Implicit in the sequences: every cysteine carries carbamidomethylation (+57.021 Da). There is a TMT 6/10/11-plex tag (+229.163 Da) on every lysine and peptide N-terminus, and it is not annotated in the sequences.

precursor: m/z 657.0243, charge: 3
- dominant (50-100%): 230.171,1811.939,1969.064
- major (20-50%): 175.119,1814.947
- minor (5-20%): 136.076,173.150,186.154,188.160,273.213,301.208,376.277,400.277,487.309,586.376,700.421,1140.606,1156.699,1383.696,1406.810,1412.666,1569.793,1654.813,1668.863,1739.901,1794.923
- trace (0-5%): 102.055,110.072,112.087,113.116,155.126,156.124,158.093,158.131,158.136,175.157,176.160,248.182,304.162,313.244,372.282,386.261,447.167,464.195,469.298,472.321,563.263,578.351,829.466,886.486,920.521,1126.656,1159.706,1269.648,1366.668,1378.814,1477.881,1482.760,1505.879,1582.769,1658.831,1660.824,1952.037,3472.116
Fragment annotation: {"y1 +R": 175.119, "y2 +E": 304.162, "y3 +C": 464.195, "y4 +V": 563.263, "y5 +K": 920.521, "y7 +GY": 1140.606, "y8 +E": 1269.648, "y9 +N": 1383.696, "y10 +V": 1482.760, "y11 +S": 1569.793, "y12 +V": 1668.863, "b1 +A": 301.208, "b2 +V": 400.277, "b3 +S": 487.309, "b4 +V": 586.376, "b5 +N": 700.421, "b6 +E": 829.466, "b7 +G": 886.486, "b9 +YK": 1406.810, "b10 +V": 1505.879, "y1-NH3": 158.093, "y3-NH3": 447.167, "y9-NH3": 1366.668, "b3-H2O": 469.298, "a1": 273.213, "a2": 372.282, "a9": 1378.814, "a10": 1477.881, "parent": 1969.064, "int GYK": 578.351, "imm. E": 102.055, "imm. R-NH3": 112.087, "imm. Y": 136.076, "tag ion": 230.171}
Proposed peptides:
1. AVSVNEGYKVCER [0.99]
Chemical formula: C79[13C]8H143N21[15N]2O26S
Mass error: +0.3 ppm
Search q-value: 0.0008
Protein match: Myotubularin-related protein 12 (MTMR12, Q9C0I1)
Residues: 226-238

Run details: The sample was obtained from Homo sapiens. Recorded for this sample: strain: iPSC line with NKX2-1 GFP and SFTPC tdTomato reporters; material: iPSC-derived alveolar epithelial type 2 cells; genotype: doxycycline-inducible KRAS G12D in AAVS1; extract: whole proteome; tmt mix: doxycycline vs vehicle. Protein digestion was performed with trypsin. Run on Q Exactive HF-X. These are deconvoluted peaks, so an ion of higher charge, the precursor included, can appear at its 1+ m/z.